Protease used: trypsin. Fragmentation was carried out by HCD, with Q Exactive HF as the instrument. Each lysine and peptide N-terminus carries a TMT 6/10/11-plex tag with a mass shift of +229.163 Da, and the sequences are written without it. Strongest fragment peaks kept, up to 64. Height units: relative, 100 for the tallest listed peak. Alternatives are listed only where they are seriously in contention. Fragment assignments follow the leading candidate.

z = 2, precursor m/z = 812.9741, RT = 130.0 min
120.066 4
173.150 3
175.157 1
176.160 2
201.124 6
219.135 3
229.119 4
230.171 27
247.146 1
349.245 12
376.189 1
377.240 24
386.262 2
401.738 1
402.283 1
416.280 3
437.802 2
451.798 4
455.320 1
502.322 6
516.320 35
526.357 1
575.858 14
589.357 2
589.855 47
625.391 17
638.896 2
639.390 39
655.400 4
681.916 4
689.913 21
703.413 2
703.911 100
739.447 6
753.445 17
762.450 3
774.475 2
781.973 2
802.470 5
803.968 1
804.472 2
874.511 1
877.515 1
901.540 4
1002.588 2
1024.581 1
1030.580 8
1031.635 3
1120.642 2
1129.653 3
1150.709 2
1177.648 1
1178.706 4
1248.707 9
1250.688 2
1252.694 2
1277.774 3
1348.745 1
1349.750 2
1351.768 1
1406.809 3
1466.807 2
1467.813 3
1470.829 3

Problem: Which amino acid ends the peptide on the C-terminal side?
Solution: Threonine, i.e. T.

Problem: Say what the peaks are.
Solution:
- y1, 120.066
- y2, 219.135
- y9, 1248.707
- b1, 377.240
- b5, 1031.635
- b5^2+, 516.320
- b6, 1178.706
- b6^2+, 589.855
- b7, 1277.774
- b7^2+, 639.390
- b8, 1406.809
- b8^2+, 703.911
- b9^2+, 753.445
- y2-H2O, 201.124
- a1, 349.245
- a6, 1150.709
- prec-H2O^2+, 803.968
- int VE, 229.119
- int FV, 247.146
- int EFV, 376.189
- int PK, 455.320
- int PKA, 526.357
- int PKAE, 655.400
- int PKAEF, 802.470
- int PKAEFV, 901.540
- tag ion, 230.171
- prec-H2O^2+ isotope, 804.472

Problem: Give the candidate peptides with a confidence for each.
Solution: FPKAEFVEVT [99%]